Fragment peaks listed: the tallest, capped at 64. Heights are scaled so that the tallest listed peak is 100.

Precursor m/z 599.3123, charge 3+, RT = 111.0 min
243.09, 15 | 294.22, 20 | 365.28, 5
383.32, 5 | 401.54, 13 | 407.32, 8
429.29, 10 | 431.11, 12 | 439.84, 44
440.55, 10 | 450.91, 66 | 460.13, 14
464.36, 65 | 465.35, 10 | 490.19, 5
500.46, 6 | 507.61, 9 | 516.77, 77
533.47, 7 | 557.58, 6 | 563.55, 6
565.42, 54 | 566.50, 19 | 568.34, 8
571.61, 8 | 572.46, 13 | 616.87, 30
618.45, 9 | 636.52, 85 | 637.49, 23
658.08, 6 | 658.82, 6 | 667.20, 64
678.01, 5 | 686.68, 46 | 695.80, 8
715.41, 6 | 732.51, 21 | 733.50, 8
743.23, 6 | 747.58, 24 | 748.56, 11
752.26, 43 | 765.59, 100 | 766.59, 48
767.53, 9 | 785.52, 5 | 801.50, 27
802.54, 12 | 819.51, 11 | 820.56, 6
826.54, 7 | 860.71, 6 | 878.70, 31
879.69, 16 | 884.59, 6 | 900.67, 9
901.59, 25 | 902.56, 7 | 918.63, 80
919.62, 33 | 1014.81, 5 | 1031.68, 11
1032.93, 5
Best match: LNNNEFSVLEATGIFK [near certain]
Elemental formula: C81H126N20O26
Source protein: Slit homolog 2 protein (SLIT2, A0A8V0Y6V4)
Taxon: Gallus gallus
Order taken from the database: L1-F6, F15-K16
Peak assignments:
294.22  y2
383.32  y7 2+
407.32  y3
431.11  y8-H2O 2+
439.84  y8 2+
450.91  b8-H2O 2+
460.13  b8 2+
464.36  y4
465.35  y4 13C
507.61  b9-H2O 2+
565.42  y5
566.50  y5 13C
568.34  b5-NH3
618.45  y6-H2O
636.52  y6
637.49  y6 13C
658.08  b12-H2O 2+
667.20  b12 2+
686.68  b13-H2O 2+
695.80  b13 2+
715.41  b6-NH3
732.51  b6
733.50  b6 13C
743.23  b14-H2O 2+
747.58  y7-H2O
748.56  y7-H2O 13C
752.26  b14 2+
765.59  y7
766.59  y7 13C
801.50  b7-H2O
802.54  b7-H2O 13C
819.51  b7
820.56  b7 13C
860.71  y8-H2O
878.70  y8
879.69  y8 13C
918.63  b8
919.62  b8 13C
1031.68  b9

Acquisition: The origin of the sample is Gallus gallus. The sample: strain: Lohmann Tradition laying hens; material: egg vitelline membrane; time: 28 days storage; treatment: storage at 20 °C. Enzyme: trypsin. The instrument was LTQ Orbitrap Velos. Low-resolution MS/MS; allow 0.5 m/z on fragment masses.